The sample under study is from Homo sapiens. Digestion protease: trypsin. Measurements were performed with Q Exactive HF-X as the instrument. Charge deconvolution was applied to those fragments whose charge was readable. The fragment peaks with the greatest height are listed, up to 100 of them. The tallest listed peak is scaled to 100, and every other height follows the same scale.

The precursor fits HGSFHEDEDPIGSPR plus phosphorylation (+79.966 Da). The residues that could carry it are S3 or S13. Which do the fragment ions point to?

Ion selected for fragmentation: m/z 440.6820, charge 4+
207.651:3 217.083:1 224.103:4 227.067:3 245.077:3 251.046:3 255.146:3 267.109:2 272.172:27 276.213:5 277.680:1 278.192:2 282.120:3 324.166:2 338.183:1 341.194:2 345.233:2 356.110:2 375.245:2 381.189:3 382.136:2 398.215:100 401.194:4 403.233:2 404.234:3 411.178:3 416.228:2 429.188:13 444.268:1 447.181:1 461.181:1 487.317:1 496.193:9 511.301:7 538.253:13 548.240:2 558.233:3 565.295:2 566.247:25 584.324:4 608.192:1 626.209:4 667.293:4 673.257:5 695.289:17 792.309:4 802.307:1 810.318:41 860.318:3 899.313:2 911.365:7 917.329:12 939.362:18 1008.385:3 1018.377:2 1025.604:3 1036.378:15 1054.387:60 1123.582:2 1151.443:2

Take b5 at 566.247, b7 at 810.318 and b9 at 1054.387: this evidence fits S13 and not S3. Localized to S13: HGSFHEDEDPIGS[Phospho]PR.

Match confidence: very strong, 99%
Ions assigned:
y2 +PR: 272.17
y4 +GS[Phospho]: 496.19
y7^2+ +DPI: 411.18
b3 +HGS: 282.12
b4 +F: 429.19
b5 +H: 566.25
b6 +E: 695.29
b7 +D: 810.32
b8 +E: 939.36
b9 +D: 1054.39
b10 +P: 1151.44
y2-17: 255.15
y3-98: 341.19
y4-98: 398.22
y5-98: 511.30
b5-18: 548.24
b7-18: 792.31
b8-18^2+: 461.18
b9-18: 1036.38
a4: 401.19
a5: 538.25
a6: 667.29
a8: 911.37
internal-ED-28: 217.08
internal-ED-18: 227.07
internal-ED: 245.08
internal-HE: 267.11
internal-HED: 382.14